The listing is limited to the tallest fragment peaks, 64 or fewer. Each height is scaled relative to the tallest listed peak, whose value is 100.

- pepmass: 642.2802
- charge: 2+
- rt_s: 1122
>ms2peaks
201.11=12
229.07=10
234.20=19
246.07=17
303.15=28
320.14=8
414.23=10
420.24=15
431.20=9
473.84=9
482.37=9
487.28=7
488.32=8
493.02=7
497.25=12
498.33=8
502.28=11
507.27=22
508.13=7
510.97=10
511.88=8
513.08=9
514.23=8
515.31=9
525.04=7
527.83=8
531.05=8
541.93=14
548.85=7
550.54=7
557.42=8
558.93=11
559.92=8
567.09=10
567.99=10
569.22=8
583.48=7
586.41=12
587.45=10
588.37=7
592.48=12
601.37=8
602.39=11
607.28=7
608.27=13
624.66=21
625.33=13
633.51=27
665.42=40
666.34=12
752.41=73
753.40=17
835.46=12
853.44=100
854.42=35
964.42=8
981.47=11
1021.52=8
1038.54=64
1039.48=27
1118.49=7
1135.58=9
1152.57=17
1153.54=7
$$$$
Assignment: MNGQTSGTSGESK (confident, 99%)
Elemental formula: C48H82N16O23S
Theoretical neutral mass: 1282.5459 Da
Mass error: -0.1 ppm
Bond coverage: 10 of 12
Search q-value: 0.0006
Assignments: [(234.20, "y(2)"), (420.24, "y(4)"), (507.27, "y(5)"), (608.27, "y(6)"), (665.42, "y(7)"), (752.41, "y(8)"), (853.44, "y(9)"), (981.47, "y(10)"), (1038.54, "y(11)"), (1152.57, "y(12)"), (246.07, "b(2)"), (303.15, "b(3)"), (431.20, "b(4)"), (835.46, "y(9)-H2O"), (964.42, "y(10)-NH3"), (1021.52, "y(11)-NH3"), (1135.58, "y(12)-NH3"), (229.07, "b(2)-NH3"), (414.23, "b(4)-NH3"), (515.31, "b(5)-NH3"), (601.37, "b(6)-H2O"), (633.51, "prec-H2O++"), (508.13, "y(5) iso1"), (666.34, "y(7) iso1"), (753.40, "y(8) iso1"), (854.42, "y(9) iso1"), (1039.48, "y(11) iso1"), (1153.54, "y(12) iso1")]

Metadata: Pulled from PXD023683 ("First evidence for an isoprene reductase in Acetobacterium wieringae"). Sample conditions: organism: enrichment culture (Acetobacterium wieringae and Comamonas sp.); material: cells; medium: H2/bicarbonate minimal medium; treatment: isoprene; time: 10 days. Proteins were digested with trypsin. Mass spectrometer Orbitrap Fusion Lumos, fragmentation HCD. Fragments were measured at unit resolution, so match them within 0.5 m/z.